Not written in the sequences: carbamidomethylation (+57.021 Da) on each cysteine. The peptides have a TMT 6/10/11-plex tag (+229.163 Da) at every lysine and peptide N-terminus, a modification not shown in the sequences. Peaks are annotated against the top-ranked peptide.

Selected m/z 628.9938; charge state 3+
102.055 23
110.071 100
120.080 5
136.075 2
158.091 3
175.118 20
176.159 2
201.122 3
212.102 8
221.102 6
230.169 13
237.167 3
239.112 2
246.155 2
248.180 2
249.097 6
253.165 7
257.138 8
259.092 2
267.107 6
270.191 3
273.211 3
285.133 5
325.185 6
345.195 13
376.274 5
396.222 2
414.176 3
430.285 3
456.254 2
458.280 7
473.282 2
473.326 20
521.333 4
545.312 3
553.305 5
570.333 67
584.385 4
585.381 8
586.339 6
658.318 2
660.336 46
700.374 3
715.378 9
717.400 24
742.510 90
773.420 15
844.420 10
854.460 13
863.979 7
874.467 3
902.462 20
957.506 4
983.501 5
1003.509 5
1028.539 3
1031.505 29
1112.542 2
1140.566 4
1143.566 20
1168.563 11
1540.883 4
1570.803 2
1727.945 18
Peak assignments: 102.055 -> E immonium, 110.071 -> H immonium, 120.080 -> F immonium, 158.091 -> y1-NH3+, 175.118 -> y1+, 201.122 -> internal-IS, 212.102 -> internal-PN, 230.169 -> intact tag, 239.112 -> internal-EH-CO, 246.155 -> y2+, 249.097 -> internal-EH-H2O, 257.138 -> internal-HF-CO, 259.092 -> internal-EE, 267.107 -> internal-EH, 285.133 -> internal-HF, 325.185 -> internal-PNL, 345.195 -> b1+, 396.222 -> internal-PNLA, 414.176 -> internal-EHF, 430.285 -> a2+, 456.254 -> y4-NH3+, 458.280 -> b2+, 473.282 -> y4+, 545.312 -> b3+, 553.305 -> y5-NH3+, 570.333 -> y5+, 658.318 -> b9++, 660.336 -> b4+, 700.374 -> y6-NH3+, 717.400 -> y6+, 773.420 -> b5+, 854.460 -> y7+, 874.467 -> a6+, 902.462 -> b6+, 983.501 -> y8+, 1003.509 -> a7+, 1031.505 -> b7+, 1112.542 -> y9+, 1140.566 -> a8+, 1168.563 -> b8+
Candidate peptides:
1. DISDIEEHFPNLAR	99%
Modified residues: only the fixed ones
Molecular formula: C80[13C]4H130N21[15N]O27
Monoisotopic mass: 1883.9580 Da
Precursor error: +0.8 ppm
Share of listed intensity explained: 68%
Bonds covered: 12 of 13
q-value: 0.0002
From protein: tRNA wybutosine-synthesizing protein 5 (NEMVEDRAFT_v1g99611, A7S078)
Position in protein: 127-140
Organism: Nematostella vectensis
Order not fixed by the main ion series: N11-L12

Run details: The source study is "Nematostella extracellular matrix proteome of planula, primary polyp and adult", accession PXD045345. Source species: Nematostella vectensis. The sample: material: decellularized mesoglea (extracellular matrix). Proteins were subjected to digestion with trypsin. Data were collected on Q Exactive.